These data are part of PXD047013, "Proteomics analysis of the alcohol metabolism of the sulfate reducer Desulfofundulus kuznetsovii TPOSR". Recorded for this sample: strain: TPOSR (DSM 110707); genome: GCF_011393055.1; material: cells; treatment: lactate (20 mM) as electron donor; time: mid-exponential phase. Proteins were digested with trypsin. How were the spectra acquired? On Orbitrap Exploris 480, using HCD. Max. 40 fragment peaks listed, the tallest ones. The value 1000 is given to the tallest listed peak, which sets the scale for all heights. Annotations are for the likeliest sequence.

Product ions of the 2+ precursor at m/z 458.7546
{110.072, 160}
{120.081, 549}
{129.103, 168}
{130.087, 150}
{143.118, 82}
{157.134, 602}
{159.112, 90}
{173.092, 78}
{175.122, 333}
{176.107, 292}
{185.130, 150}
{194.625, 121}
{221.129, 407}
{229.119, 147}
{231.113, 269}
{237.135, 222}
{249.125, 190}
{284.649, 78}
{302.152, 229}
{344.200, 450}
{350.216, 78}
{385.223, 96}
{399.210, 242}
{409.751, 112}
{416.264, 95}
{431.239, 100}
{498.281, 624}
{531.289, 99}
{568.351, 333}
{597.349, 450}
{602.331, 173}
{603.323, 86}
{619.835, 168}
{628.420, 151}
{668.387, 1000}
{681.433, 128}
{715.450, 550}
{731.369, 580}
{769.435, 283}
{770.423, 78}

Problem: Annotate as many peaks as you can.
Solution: 668.387 -> y6, 498.281 -> y4, 120.081 -> imm(F), 597.349 -> y5, 221.129 -> a2, 175.122 -> y1, 769.435 -> y7, 231.113 -> b2-H2O, 399.210 -> y3, 302.152 -> b3-H2O, 249.125 -> b2, 110.072 -> imm(H), 385.223 -> y7++, 173.092 -> internal TA

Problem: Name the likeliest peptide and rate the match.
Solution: {"FTAVVSHR": 0.99}

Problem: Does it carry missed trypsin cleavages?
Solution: None present.